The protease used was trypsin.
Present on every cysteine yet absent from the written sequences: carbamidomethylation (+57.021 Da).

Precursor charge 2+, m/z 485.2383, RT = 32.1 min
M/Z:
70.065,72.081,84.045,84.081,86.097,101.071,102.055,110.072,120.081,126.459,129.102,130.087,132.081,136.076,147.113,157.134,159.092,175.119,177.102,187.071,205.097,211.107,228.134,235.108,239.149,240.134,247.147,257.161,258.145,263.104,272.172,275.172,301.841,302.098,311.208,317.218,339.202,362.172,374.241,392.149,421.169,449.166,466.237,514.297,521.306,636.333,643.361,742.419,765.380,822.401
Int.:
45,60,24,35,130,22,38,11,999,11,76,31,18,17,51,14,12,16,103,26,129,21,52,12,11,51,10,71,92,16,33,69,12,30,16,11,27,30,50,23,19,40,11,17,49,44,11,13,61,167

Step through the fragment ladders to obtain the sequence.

The precursor ion (m/z 485.2383, charge 2+) has a neutral mass of 968.462 Da.

Reading from the C-terminal end, the y series starts at water plus a proton (19.018):
y1 147.113: +128.095 = K
y2 275.172: +128.059 = Q
y3 374.241: +99.069 = V
y4 521.306: +147.065 = F
y5 636.333: +115.027 = D
y6 765.380: +129.047 = E
y7 822.401: +57.021 = G
Final y -> MH+: 147.07 = F

b series | from N-terminus | start H+ (1.007):
b2 205.097: +204.090 = a gap (could be F + G, in either order)
b4 449.166: +244.069 = a gap (could be D + E, or M(+15.99) + P, in either order)

It matches FGEDFVQK, which is 968.460 Da by calculation.

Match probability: 0.99
Peak annotations:
m/z 72.081: immonium V
m/z 84.045: immonium E-H2O
m/z 84.081: immonium K-NH3
m/z 101.071: immonium Q
m/z 102.055: immonium E
m/z 120.081: immonium F
m/z 129.102: y(1)-H2O
m/z 130.087: y(1)-NH3
m/z 147.113: y(1)
m/z 177.102: a(2)
m/z 187.071: internal-GE
m/z 205.097: b(2)
m/z 228.134: internal-VQ
m/z 235.108: internal-DF-CO
m/z 257.161: y(2)-H2O
m/z 258.145: y(2)-NH3
m/z 263.104: internal-DF
m/z 275.172: y(2)
m/z 302.098: internal-GED
m/z 362.172: internal-DFV
m/z 374.241: y(3)
m/z 392.149: internal-EDF
m/z 421.169: a(4)
m/z 449.166: b(4)
m/z 521.306: y(4)
m/z 636.333: y(5)
m/z 765.380: y(6)
m/z 822.401: y(7)